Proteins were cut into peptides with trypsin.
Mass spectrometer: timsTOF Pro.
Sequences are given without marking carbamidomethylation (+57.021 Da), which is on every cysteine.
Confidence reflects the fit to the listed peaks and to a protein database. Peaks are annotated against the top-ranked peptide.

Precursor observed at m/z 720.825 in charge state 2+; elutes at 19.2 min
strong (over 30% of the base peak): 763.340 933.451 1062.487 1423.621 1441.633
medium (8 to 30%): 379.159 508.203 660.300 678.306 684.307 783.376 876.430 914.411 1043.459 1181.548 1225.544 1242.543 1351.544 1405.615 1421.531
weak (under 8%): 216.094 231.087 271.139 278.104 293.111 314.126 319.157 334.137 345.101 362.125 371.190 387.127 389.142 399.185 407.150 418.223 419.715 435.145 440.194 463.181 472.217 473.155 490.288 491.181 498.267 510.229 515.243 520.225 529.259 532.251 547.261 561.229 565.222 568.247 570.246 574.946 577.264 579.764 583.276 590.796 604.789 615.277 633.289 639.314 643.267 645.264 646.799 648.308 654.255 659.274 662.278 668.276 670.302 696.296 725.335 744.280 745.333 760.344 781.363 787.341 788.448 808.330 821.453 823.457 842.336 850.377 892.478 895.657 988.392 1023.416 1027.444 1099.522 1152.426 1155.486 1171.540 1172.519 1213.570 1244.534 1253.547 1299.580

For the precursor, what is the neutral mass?
Mass (neutral) 1439.635 Da, computed as (m/z − 1.00728) × 2.

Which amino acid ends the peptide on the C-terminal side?
Lysine, i.e. K.

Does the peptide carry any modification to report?
No, none.

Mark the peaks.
[(216.094, "b2"), (319.157, "y3"), (379.159, "b3"), (389.142, "int NYE-H2O"), (407.150, "int NYE"), (418.223, "y4"), (491.181, "b4-NH3"), (508.203, "b4"), (529.259, "y5-H2O"), (547.261, "y5"), (565.222, "b5"), (659.274, "y6-NH3"), (660.300, "b6-H2O"), (670.302, "y12(2+)"), (678.306, "b6"), (745.333, "y7-H2O"), (763.340, "y7"), (876.430, "y8"), (933.451, "y9"), (1023.416, "b9"), (1062.487, "y10"), (1225.544, "y11")]

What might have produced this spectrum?
  TNYEGISEEVDGK | almost certain
Another precursor seems to contribute: AQAQEMVYQSMR (2+, m/z 721.33): b3 271.139, y5 684.307, y6 783.376, y7 914.411, y8 1043.459